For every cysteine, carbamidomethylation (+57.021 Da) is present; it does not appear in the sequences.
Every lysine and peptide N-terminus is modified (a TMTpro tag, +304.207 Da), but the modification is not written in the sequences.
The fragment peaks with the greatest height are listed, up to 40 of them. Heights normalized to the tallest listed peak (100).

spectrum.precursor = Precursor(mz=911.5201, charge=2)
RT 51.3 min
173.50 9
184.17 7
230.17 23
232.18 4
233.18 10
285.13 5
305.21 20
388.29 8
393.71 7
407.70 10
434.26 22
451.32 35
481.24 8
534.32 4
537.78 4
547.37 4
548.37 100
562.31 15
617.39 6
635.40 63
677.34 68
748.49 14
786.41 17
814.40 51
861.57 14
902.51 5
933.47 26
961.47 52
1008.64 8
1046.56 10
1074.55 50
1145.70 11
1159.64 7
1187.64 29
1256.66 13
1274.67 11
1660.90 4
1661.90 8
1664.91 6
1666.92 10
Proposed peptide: EQDHFLISPK
Estimated confidence: near certain
Other candidates: n/a
Modifications: only the fixed ones
Precursor error: -1.4 ppm
Explained intensity: 86%
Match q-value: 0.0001
Protein: Beta-adducin (Add2, Q05764)
Protein's organism: Rattus norvegicus
Neutral mass: 1821.026 Da
Order not fixed by the main ion series: none
What each peak is:
internal HF 285.13
cleaved tag 305.21
b1 434.26
y1 451.32
b5++ 481.24
a2 534.32
b6++ 537.78
y2 548.37
b2 562.31
y3-H2O 617.39
y3 635.40
b3 677.34
y4 748.49
a4 786.41
b4 814.40
y5 861.57
prec-H2O++ 902.51
a5 933.47
b5 961.47
y6 1008.64
a6 1046.56
b6 1074.55
y7 1145.70
a7 1159.64
b7 1187.64
b8-H2O 1256.66
b8 1274.67

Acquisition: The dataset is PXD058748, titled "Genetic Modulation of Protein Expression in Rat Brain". The sample comes from Rattus norvegicus. Recorded for this sample: material: whole brain. Cleavage enzyme: trypsin. Instrument: Orbitrap Fusion, HCD.